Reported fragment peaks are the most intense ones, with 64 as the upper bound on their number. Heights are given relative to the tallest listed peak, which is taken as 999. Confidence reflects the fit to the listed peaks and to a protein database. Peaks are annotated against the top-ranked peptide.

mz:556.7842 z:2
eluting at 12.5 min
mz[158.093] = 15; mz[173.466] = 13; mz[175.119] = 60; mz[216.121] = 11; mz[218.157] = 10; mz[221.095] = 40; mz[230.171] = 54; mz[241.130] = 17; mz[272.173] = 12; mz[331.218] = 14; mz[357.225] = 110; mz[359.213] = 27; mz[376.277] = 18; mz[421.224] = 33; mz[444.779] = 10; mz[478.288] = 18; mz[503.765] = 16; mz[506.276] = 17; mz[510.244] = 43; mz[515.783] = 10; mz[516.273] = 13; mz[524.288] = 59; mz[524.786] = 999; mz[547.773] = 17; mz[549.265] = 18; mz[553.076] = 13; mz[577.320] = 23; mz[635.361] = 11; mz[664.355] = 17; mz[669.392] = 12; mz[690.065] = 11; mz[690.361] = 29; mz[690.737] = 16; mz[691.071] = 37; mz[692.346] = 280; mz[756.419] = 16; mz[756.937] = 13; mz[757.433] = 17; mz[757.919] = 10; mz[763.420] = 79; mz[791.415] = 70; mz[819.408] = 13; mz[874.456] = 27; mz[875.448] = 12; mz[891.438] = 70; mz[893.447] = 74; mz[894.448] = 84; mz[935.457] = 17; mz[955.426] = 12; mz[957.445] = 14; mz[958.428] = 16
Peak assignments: {"y1 +R": 175.119, "y3 +VM[Oxidation]": 421.224, "b1 +[TMT6plex]-E": 359.213, "b3 +FA": 577.320, "b4 +D": 692.346, "b5 +V": 791.415, "y1-NH3": 158.093, "y3-CH4SO": 357.225, "y6-CH4SO": 690.361, "b6-CH4SO": 874.456, "a1": 331.218, "a2": 478.288, "a4": 664.355, "a5": 763.420, "parent-CH4SO++": 524.786, "intact tag": 230.171}
Candidate sequences:
1. [TMT6plex]-EFADVM[Oxidation]R 0.99
Mods: a TMT 6/10/11-plex tag on the N-terminus and oxidation on M6; Mass error: +0.3 ppm; Intensity explained: 70%; Backbone bonds with an ion: 5 of 6; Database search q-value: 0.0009; From protein: C-type lectin domain-containing protein (CHLRE_06g309951v5, A0A2K3DRP3); Location: 3707-3713; Neutral mass: 1111.554 Da; Order not shown by the fragments: F2-A3

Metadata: Species: Chlamydomonas reinhardtii. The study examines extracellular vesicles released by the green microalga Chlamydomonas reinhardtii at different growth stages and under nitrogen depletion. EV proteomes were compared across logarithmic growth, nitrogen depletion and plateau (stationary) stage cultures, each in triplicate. Recorded for this sample: material: extracellular vesicles from culture medium. Proteins were subjected to digestion with trypsin. MS instrument: Orbitrap Fusion | fragmentation: HCD.